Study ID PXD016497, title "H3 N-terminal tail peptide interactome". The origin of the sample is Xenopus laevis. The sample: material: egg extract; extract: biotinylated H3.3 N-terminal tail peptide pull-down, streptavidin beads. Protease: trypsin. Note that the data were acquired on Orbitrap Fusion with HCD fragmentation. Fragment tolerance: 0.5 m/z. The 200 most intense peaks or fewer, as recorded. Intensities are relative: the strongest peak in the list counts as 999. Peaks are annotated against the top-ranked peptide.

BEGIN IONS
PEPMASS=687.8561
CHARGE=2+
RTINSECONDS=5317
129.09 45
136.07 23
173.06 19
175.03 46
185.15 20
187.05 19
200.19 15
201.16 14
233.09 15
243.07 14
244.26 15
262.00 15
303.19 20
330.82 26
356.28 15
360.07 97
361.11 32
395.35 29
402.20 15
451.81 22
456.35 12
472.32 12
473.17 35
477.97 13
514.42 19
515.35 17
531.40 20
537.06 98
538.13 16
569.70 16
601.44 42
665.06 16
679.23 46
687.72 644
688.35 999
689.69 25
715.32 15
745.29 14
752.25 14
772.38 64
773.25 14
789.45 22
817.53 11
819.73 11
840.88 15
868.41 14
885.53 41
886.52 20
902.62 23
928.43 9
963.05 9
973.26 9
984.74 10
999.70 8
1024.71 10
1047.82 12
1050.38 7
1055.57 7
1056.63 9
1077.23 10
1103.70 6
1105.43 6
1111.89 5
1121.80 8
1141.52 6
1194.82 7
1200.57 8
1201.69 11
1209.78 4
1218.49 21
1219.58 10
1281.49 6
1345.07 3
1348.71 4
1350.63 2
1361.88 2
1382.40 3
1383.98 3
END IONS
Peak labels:
175.03	y1
244.26	y2-H2O
262.00	y2
303.19	b2
330.82	y5²⁺
360.07	b3
361.11	b3 M+1
395.35	y6²⁺
451.81	y7²⁺
473.17	b4
514.42	y4-NH3
531.40	y4
537.06	y9²⁺
601.44	y10²⁺
679.23	precursor-H2O²⁺
715.32	b6
772.38	y6-NH3
773.25	y6-NH3 M+1
789.45	y6
885.53	y7-NH3
886.52	y7-NH3 M+1
902.62	y7
1055.57	y9-NH3
1200.57	b10
1201.69	y10
Suggested sequence: (+42.01)-MEGLIEELRSR (99%)
Modifications: acetylation on the N-terminus
Monoisotopic mass: 1373.6973 Da
Precursor error: +0.3 ppm
Explained intensity: 26%
Bonds covered: 9 of 10
From protein: Ubiquitin-like modifier-activating enzyme 5 (uba5, Q3KQ23)
Protein's organism: Xenopus laevis
Order not fixed by the main ion series: L8-R9